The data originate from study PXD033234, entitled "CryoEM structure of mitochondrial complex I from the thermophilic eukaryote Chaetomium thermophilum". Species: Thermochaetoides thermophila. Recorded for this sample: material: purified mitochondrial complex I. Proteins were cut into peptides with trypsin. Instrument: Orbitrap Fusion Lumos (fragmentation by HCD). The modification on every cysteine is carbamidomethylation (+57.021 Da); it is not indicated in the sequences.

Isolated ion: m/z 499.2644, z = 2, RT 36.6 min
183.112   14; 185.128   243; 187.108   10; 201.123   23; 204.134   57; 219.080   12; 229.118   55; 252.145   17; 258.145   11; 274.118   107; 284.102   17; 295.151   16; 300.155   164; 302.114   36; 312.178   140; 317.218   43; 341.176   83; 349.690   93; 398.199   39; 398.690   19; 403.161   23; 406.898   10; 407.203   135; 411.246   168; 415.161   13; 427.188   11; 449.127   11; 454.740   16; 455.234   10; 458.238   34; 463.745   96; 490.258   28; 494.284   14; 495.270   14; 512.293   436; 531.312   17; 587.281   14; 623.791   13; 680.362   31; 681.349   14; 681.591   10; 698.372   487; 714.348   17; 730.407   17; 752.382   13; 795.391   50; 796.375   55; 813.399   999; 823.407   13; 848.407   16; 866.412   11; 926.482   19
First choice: ALDWTVHR (99%)
Mods: none
Molecular formula: C45H68N14O12
Theoretical neutral mass: 996.5141 Da
Precursor mass error: +0.1 ppm
Explained intensity: 91%
Cleavages seen: 7 of 7
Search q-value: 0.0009
Species: Chaetomium thermophilum
Neutral mass: 996.514 Da
Specificity: one end was not made by the enzyme
Stretches of unproven order: none
Explained peaks:
183.112   14 int. TV-18; 185.128   243 b2; 187.108   10 ?; 201.123   23 int. TV; 204.134   57 ?; 219.080   12 ?; 229.118   55 int. LD; 252.145   17 ?; 258.145   11 ?; 274.118   107 int. DW-28; 284.102   17 ?; 295.151   16 y2-17; 300.155   164 b3; 302.114   36 int. DW; 312.178   140 y2; 317.218   43 ?; 341.176   83 y5-17(2+); 349.690   93 y5(2+); 398.199   39 y6-18(2+); 398.690   19 y6-17(2+); 403.161   23 int. DWT; 406.898   10 ?; 407.203   135 y6(2+); 411.246   168 y3; 415.161   13 ?; 427.188   11 ?; 449.127   11 ?; 454.740   16 y7-18(2+); 455.234   10 y7-17(2+); 458.238   34 ?; 463.745   96 y7(2+); 490.258   28 p-18(2+); 494.284   14 y4-18; 495.270   14 y4-17; 512.293   436 y4; 531.312   17 ?; 587.281   14 b5; 623.791   13 ?; 680.362   31 y5-18; 681.349   14 y5-17; 681.591   10 ?; 698.372   487 y5; 714.348   17 ?; 730.407   17 ?; 752.382   13 ?; 795.391   50 y6-18; 796.375   55 y6-17; 813.399   999 y6; 823.407   13 b7; 848.407   16 ?; 866.412   11 ?; 926.482   19 y7